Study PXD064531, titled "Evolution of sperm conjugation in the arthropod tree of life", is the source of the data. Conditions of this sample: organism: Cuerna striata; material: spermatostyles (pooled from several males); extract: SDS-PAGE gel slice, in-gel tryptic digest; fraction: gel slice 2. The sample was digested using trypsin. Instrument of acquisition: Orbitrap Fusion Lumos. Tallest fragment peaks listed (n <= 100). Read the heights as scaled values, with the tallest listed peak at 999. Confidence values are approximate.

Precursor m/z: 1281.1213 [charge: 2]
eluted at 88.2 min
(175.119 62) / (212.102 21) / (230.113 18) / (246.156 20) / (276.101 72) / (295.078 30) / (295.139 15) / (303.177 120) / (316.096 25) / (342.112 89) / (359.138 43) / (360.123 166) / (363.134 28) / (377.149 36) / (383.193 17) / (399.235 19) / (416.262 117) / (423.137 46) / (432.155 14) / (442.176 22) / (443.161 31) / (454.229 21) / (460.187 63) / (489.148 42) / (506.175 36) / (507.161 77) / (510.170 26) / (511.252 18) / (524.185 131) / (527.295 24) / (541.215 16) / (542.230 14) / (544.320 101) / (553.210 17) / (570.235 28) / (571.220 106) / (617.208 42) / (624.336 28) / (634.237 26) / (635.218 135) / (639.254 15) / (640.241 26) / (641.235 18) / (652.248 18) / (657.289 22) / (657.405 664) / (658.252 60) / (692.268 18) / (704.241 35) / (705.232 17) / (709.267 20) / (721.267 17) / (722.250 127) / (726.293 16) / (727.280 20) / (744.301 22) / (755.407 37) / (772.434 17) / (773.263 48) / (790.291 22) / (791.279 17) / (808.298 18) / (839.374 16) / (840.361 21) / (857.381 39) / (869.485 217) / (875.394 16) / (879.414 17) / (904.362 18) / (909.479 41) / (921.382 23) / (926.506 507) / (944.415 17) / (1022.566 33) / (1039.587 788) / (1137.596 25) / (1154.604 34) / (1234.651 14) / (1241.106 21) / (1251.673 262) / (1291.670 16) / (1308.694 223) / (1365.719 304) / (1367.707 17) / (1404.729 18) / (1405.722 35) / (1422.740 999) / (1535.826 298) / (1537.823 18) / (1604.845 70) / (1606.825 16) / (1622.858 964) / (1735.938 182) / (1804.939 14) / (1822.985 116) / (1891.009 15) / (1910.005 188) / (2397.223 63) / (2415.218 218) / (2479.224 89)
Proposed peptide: QTM(+15.99)M(+15.99)QSSISLGGGPDLGPDLQLGAR
How sure: 99%
Share of listed intensity explained: 84% | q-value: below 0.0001 | Protein: Uncharacterized protein (g.33576, A0A1B6GL70) | Measured neutral mass: 2560.228 Da
Fragment annotation: y1 = 175.119 | y2 = 246.156 | y3 = 303.177 | y4 = 416.262 | y5 = 544.320 | y6 = 657.405 | y7 = 772.434 | y8 = 869.485 | y9 = 926.506 | y10 = 1039.587 | y11 = 1154.604 | y12 = 1251.673 | y13 = 1308.694 | y14 = 1365.719 | y15 = 1422.740 | y16 = 1535.826 | y17 = 1622.858 | y18 = 1735.938 | y19 = 1822.985 | y20 = 1910.005 | b2 = 230.113 | b3 = 377.149 | b4 = 524.185 | b5 = 652.248 | y4-NH3 = 399.235 | y5-NH3 = 527.295 | y7-NH3 = 755.407 | y9-NH3 = 909.479 | y10-NH3 = 1022.566 | y11-NH3 = 1137.596 | y12-NH3 = 1234.651 | y13-NH3 = 1291.670 | y15-H2O = 1404.729 | y15-NH3 = 1405.722 | y17-H2O = 1604.845 | y19-H2O = 1804.939 | b2-H2O = 212.102 | b3-H2O = 359.138 | b3-NH3 = 360.123 | b4-CH4SO = 460.187 | b4-H2O = 506.175 | b4-NH3 = 507.161 | b5-H2O = 634.237 | b5-NH3 = 635.218 | b6-H2O = 721.267 | b6-NH3 = 722.250 | b7-H2O = 808.298 | b8-CH4SO = 875.394 | b8-H2O = 921.382 | int M(+15.99)Q = 276.101 | int M(+15.99)M(+15.99) = 295.078 | int M(+15.99)QS = 363.134 | int GPDL = 383.193 | int M(+15.99)M(+15.99)Q = 423.137 | int PDLQ = 454.229 | int M(+15.99)M(+15.99)QS = 510.170 | int PDLQLG = 624.336